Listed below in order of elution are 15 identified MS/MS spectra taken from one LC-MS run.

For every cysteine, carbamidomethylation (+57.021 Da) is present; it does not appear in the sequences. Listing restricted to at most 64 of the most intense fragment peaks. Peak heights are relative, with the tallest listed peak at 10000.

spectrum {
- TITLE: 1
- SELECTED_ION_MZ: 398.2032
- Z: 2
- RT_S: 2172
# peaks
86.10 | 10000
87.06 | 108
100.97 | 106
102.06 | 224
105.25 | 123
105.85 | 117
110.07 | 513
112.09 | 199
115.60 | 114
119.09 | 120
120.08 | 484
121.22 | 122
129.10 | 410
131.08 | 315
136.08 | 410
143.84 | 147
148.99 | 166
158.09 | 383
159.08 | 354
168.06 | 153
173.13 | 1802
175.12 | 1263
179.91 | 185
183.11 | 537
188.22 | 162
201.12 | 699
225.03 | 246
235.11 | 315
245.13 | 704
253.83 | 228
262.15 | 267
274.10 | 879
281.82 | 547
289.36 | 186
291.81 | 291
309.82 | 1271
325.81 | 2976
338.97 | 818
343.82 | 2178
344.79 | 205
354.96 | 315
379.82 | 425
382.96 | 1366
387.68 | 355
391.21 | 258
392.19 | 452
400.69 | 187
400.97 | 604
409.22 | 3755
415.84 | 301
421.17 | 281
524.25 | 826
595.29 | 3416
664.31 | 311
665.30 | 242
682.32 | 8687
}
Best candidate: ISADFSR
P(correct): 0.99
Peak assignments: 86.10 (imm. L/I); 682.32 (y6); 409.22 (y3); 595.29 (y5); 173.13 (a2); 175.12 (y1); 274.10 (internal SAD); 524.25 (y4); 245.13 (y2-NH3); 201.12 (b2); 183.11 (b2-H2O); 120.08 (imm. F); 392.19 (y3-NH3); 158.09 (y1-NH3); 159.08 (internal SA); 131.08 (internal SA-CO); 235.11 (internal FS); 664.31 (y6-H2O); 421.17 (internal SADF); 262.15 (y2); 391.21 (y3-H2O); 665.30 (y6-NH3); 112.09 (imm. R-NH3)

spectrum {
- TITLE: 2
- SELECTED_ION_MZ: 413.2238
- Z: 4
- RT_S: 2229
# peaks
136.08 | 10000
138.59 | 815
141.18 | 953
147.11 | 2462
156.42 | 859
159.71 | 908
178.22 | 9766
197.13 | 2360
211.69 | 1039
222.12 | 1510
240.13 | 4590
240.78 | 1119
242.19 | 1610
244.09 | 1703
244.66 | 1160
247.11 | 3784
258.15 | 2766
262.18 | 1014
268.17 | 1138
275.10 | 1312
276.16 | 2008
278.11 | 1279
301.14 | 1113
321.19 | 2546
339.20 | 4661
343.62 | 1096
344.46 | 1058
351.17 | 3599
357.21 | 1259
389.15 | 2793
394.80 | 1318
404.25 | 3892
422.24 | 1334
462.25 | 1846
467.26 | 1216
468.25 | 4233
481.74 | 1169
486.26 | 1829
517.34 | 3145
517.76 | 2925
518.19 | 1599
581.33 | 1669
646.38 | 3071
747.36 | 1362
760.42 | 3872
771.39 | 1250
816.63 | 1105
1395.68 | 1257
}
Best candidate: EKVEIQYNEIKEK
P(correct): 0.99
Peak assignments: 136.08 (imm. Y); 339.20 (b3-H2O); 240.13 (b2-H2O); 468.25 (b4-H2O); 404.25 (y3); 760.42 (y6); 517.34 (y4); 646.38 (y5); 517.76 (y8-NH3++); 258.15 (b2); 147.11 (y1); 276.16 (y2); 462.25 (y7++); 486.26 (b4); 244.09 (internal NE); 581.33 (b5-H2O); 242.19 (internal IK); 278.11 (internal YN); 357.21 (b3)

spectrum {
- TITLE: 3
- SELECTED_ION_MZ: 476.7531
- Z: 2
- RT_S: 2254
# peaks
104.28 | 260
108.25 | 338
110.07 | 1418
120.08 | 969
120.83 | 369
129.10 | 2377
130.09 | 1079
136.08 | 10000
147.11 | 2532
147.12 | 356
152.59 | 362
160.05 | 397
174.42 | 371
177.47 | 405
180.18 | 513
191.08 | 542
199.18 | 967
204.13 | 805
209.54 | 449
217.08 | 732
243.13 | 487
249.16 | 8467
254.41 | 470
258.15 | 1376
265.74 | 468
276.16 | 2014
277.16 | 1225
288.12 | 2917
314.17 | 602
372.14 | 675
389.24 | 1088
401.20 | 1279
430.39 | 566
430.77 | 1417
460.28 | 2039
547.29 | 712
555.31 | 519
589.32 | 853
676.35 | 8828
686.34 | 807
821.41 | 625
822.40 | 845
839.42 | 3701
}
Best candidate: LYSEALEK
P(correct): 0.99
Peak assignments: 136.08 (imm. Y); 676.35 (y6); 249.16 (a2); 839.42 (y7); 288.12 (internal SEA); 147.11 (y1); 129.10 (y1-H2O); 460.28 (y4); 276.16 (y2); 258.15 (y2-H2O); 401.20 (internal SEAL); 277.16 (b2); 389.24 (y3); 130.09 (y1-NH3); 589.32 (y5); 217.08 (internal SE); 821.41 (y7-H2O); 314.17 (internal EAL); 243.13 (internal LE)

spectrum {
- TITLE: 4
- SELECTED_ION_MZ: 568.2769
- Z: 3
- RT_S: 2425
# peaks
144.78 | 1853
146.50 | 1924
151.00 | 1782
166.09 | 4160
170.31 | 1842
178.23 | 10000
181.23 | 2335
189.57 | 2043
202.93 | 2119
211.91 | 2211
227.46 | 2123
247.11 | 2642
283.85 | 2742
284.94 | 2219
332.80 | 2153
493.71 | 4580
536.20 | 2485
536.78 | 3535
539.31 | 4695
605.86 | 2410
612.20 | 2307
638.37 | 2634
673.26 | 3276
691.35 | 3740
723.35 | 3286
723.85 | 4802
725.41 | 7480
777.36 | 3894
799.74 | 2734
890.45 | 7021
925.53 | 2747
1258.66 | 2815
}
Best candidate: SGIGM[+15.9949]DNSSISVHNIR
P(correct): 0.90
Peak assignments: 725.41 (y6); 723.85 (y13++ 13C); 539.31 (y4); 691.35 (y13-CH4SO++); 723.35 (y13++); 673.26 (b7-H2O); 925.53 (y8); 638.37 (y5)

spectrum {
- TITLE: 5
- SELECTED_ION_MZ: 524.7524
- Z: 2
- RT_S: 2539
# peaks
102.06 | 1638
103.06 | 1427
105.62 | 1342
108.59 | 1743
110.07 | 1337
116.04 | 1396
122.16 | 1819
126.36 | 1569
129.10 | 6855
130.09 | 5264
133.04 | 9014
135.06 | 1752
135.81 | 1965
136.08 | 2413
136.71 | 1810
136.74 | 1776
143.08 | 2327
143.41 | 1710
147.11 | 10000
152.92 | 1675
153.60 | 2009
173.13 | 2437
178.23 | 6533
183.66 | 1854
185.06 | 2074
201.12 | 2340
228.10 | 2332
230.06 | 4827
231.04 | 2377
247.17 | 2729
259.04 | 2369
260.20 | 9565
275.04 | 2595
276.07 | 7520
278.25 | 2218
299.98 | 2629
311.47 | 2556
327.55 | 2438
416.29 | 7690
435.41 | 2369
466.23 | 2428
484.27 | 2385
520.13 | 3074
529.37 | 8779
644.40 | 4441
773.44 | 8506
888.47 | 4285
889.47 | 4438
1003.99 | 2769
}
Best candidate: CDEDIGVIK
P(correct): 0.99
Peak assignments: 147.11 (y1); 260.20 (y2); 133.04 (a1); 529.37 (y5); 773.44 (y7); 416.29 (y4); 276.07 (b2); 129.10 (y1-H2O); 130.09 (y1-NH3); 644.40 (y6); 889.47 (y8 13C); 888.47 (y8); 520.13 (b4); 102.06 (imm. E)

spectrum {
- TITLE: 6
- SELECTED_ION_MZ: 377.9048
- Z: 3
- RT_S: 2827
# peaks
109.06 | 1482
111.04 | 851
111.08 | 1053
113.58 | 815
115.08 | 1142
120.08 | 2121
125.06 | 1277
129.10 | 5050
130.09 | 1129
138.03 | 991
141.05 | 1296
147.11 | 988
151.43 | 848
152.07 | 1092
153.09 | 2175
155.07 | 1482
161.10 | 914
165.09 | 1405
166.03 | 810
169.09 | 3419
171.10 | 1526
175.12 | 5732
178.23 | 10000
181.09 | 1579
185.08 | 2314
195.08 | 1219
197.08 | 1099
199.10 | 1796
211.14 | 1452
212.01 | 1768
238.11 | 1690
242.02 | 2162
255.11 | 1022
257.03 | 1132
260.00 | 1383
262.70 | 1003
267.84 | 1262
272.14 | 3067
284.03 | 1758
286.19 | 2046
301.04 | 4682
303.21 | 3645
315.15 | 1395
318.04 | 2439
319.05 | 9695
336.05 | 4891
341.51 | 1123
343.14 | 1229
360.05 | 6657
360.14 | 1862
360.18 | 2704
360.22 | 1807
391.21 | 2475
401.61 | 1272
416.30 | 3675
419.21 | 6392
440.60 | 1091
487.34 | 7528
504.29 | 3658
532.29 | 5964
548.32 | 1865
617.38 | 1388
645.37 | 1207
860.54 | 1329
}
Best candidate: DRFLIALKR
P(correct): 0.99
Peak assignments: 487.34 (y4); 419.21 (b3); 532.29 (b4); 175.12 (y1); 416.30 (y3); 504.29 (a4); 303.21 (y2); 272.14 (b2); 391.21 (a3); 120.08 (imm. F); 286.19 (y2-NH3); 617.38 (a5); 645.37 (b5); 255.11 (b2-NH3)

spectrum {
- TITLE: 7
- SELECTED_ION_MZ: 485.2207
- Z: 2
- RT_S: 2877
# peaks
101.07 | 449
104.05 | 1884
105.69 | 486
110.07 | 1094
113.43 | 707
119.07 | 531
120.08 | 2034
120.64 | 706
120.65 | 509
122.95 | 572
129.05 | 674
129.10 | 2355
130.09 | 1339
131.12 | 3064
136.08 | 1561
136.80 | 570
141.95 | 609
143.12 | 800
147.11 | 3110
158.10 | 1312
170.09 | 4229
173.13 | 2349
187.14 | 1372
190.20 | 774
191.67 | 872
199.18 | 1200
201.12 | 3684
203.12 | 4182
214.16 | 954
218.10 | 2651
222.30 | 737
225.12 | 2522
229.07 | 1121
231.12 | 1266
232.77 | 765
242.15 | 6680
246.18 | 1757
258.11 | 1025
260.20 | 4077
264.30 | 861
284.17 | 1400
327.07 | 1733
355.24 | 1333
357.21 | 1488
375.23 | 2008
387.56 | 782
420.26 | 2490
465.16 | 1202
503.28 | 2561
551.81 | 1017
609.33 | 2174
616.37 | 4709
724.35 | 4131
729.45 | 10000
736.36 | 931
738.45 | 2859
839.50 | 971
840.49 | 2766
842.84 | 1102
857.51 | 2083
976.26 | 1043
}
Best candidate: NMDFSDIK
P(correct): 0.98
Peak assignments: 724.35 (y6); 260.20 (y2); 147.11 (y1); 218.10 (a2); 129.10 (y1-H2O); 609.33 (y5); 120.08 (imm. F); 375.23 (y3); 104.05 (imm. M); 357.21 (y3-H2O); 130.09 (y1-NH3); 465.16 (internal DFSD); 229.07 (b2-NH3)
Likely also present: IQIIQEVK, charge 2, m/z 485.80; its peaks: 242.15 (b2); 246.18 (y2); 355.24 (b3); 503.28 (y4); 616.37 (y5); 729.45 (y6); 857.51 (y7)

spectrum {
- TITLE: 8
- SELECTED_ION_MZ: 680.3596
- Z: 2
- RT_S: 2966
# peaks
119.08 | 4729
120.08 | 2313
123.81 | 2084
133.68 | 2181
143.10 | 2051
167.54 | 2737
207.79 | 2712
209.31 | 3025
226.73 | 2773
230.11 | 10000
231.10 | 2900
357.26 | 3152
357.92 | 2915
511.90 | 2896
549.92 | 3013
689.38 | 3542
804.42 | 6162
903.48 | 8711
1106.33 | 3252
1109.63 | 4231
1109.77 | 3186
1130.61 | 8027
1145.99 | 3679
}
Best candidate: TQNLVDVDTLNK
P(correct): 0.90
Peak assignments: 230.11 (b2); 903.48 (y8); 1130.61 (y10); 804.42 (y7); 689.38 (y6)

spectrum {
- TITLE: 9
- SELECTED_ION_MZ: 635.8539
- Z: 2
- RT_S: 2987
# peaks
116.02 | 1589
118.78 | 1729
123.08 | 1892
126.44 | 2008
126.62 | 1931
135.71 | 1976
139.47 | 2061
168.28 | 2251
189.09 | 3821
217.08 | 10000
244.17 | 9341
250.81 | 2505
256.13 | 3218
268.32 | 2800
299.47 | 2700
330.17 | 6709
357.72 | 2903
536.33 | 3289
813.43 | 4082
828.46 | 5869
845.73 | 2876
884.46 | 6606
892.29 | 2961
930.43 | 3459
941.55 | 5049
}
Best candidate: SEILNQAASLPK
P(correct): 0.90
Peak assignments: 217.08 (b2); 244.17 (y2); 330.17 (b3); 828.46 (y8); 941.55 (y9); 189.09 (a2)

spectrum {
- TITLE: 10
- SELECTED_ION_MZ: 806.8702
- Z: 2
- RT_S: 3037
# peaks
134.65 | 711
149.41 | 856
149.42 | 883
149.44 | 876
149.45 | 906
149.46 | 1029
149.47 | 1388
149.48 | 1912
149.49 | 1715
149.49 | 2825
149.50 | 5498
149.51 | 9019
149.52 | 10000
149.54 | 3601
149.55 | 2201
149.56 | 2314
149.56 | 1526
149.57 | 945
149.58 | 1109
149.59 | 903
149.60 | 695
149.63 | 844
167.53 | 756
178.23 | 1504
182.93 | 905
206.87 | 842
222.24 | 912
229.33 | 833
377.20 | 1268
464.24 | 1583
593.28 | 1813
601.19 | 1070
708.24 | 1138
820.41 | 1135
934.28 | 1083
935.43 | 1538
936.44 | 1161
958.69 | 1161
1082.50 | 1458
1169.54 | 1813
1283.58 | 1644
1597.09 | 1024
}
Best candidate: ESLNSFDNLESTEK
P(correct): 0.99
Peak assignments: 593.28 (y5); 1169.54 (y10); 1283.58 (y11); 464.24 (y4); 935.43 (y8); 1082.50 (y9); 377.20 (y3); 820.41 (y7)

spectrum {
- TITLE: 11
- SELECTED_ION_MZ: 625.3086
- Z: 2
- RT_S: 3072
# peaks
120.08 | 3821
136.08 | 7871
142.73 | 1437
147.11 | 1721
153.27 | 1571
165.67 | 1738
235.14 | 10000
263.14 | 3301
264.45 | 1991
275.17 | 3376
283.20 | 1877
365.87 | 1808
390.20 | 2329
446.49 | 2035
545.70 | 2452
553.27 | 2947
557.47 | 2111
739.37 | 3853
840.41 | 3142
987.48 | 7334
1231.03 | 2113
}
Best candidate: YVFTSVYDQK
P(correct): 0.99
Peak assignments: 235.14 (a2); 136.08 (imm. Y); 987.48 (y8); 739.37 (y6); 120.08 (imm. F); 275.17 (y2); 263.14 (b2); 840.41 (y7); 553.27 (y4); 390.20 (y3); 147.11 (y1)

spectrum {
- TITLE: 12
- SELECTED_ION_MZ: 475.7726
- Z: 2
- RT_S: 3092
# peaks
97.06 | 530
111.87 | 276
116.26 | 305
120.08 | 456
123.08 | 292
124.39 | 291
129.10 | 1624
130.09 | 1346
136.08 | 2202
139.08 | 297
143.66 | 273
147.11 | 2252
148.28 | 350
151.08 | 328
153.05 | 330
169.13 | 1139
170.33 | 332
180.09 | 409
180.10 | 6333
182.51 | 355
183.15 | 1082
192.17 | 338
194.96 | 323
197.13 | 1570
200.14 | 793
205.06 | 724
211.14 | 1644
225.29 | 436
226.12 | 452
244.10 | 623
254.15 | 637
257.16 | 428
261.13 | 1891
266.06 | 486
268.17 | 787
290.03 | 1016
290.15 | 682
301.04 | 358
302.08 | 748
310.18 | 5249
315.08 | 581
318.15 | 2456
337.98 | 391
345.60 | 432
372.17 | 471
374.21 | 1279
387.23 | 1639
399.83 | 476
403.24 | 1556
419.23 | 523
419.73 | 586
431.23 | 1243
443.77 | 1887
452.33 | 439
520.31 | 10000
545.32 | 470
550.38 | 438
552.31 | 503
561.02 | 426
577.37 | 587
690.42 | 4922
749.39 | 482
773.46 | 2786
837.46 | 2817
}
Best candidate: IM[+15.9949]GIPIYK
P(correct): 0.99
Peak assignments: 520.31 (y4); 310.18 (y2); 690.42 (y6); 837.46 (y7); 773.46 (y7-CH4SO); 318.15 (b3); 147.11 (y1); 136.08 (imm. Y); 261.13 (b2); 443.77 (parent-CH4SO++); 211.14 (internal IP); 387.23 (y7-CH4SO++); 129.10 (y1-H2O); 197.13 (b2-CH4SO); 403.24 (a4); 130.09 (y1-NH3); 374.21 (internal PIY); 431.23 (b4); 183.15 (internal IP-CO); 268.17 (internal GIP); 205.06 (internal M[+15.9949]G); 290.15 (a3); 254.15 (b3-CH4SO); 577.37 (b6-CH4SO); 419.23 (y7++)

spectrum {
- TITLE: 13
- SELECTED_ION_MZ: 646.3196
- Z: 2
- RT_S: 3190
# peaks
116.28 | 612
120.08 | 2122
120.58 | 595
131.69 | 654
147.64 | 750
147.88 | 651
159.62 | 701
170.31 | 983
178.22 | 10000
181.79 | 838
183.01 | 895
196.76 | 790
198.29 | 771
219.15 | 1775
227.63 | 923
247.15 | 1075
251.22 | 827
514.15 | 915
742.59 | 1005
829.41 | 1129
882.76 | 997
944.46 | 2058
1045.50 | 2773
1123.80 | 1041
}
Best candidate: VFTDSYYQLR
P(correct): 0.90
Peak assignments: 1045.50 (y8); 120.08 (imm. F); 944.46 (y7); 219.15 (a2); 829.41 (y6); 247.15 (b2)

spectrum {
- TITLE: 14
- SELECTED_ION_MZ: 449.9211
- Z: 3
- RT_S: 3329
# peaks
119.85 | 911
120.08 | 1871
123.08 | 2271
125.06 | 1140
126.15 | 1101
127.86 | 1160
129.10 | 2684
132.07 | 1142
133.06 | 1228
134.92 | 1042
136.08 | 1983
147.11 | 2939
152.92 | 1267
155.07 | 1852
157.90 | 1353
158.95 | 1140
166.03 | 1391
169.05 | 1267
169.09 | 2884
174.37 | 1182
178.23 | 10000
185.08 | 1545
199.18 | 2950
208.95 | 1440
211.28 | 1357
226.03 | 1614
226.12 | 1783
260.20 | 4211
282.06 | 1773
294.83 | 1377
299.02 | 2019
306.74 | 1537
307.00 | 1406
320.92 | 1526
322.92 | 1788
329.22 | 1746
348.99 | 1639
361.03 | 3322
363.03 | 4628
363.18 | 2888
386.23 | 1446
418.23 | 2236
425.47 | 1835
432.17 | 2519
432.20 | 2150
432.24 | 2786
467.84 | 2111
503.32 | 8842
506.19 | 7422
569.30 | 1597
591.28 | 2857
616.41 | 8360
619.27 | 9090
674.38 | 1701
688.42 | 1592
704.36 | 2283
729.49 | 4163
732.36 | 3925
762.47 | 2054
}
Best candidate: KGCCLLLGSVIK
P(correct): 0.99
Peak assignments: 619.27 (b5); 503.32 (y5); 616.41 (y6); 506.19 (b4); 260.20 (y2); 729.49 (y7); 732.36 (b6); 147.11 (y1); 591.28 (a5); 129.10 (y1-H2O); 704.36 (a6)

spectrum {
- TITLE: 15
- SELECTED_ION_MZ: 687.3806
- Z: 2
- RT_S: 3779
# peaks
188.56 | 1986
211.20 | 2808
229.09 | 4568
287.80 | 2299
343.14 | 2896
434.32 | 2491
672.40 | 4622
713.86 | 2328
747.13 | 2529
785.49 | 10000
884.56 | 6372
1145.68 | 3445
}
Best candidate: NNNFVIISSPLR
P(correct): 0.90
Peak assignments: 785.49 (y7); 884.56 (y8); 672.40 (y6); 229.09 (b2); 1145.68 (y10); 343.14 (b3)

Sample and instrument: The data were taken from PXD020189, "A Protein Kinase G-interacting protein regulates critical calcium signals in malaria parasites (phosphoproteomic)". The sample comes from Plasmodium berghei ANKA. Experimental condition: strain: ANKA. Protein cleavage by trypsin. Acquisition instrument: Orbitrap Fusion Lumos.